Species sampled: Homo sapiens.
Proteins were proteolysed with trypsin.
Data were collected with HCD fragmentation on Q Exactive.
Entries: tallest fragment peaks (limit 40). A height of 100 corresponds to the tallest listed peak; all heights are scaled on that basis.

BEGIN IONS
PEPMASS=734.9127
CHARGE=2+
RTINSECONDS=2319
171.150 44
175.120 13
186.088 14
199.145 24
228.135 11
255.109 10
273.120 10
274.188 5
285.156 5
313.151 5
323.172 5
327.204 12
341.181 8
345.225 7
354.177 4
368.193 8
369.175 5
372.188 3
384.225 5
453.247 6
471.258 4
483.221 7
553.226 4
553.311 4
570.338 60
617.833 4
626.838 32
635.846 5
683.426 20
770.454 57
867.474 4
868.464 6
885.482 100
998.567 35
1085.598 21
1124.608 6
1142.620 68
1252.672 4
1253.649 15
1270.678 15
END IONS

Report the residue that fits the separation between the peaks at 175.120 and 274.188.
Gap of 99.068 observed, consistent with residue mass 99.068 for valine (V).

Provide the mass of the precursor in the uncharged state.
The neutral mass is 1467.811 Da, from (m/z − 1.00728) × 2.

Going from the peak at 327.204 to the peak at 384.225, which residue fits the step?
Gap: 57.021 | Match: glycine (G) | Residue mass: 57.021

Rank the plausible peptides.
VVQGSLDSLPQAVR, probability 0.99

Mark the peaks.
885.482 [y(8)], 1142.620 [y(11)], 570.338 [y(5)], 770.454 [y(7)], 171.150 [a(2)], 998.567 [y(9)], 626.838 [y(12)-H2O++], 199.145 [b(2)], 1085.598 [y(10)], 683.426 [y(6)], 1253.649 [y(12)-NH3], 1270.678 [y(12)], 186.088 [int(QG)], 175.120 [y(1)], 327.204 [b(3)], 228.135 [int(VQ)], 273.120 [int(QGS)], 255.109 [int(QGS-H2O)], 345.225 [y(3)], 453.247 [b(5)-H2O], 1124.608 [b(11)], 635.846 [y(12)++], 274.188 [y(2)], 384.225 [b(4)], 285.156 [int(VQG)], 553.311 [y(5)-NH3], 1252.672 [y(12)-H2O], 471.258 [b(5)], 867.474 [y(8)-H2O], 372.188 [int(VQGS)]

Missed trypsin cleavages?
No site was missed.

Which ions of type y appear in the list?
y1, y2, y3, y5, y6, y7, y8, y9, y10, y11 and y12.

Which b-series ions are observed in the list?
b2, b3, b4, b5 and b11.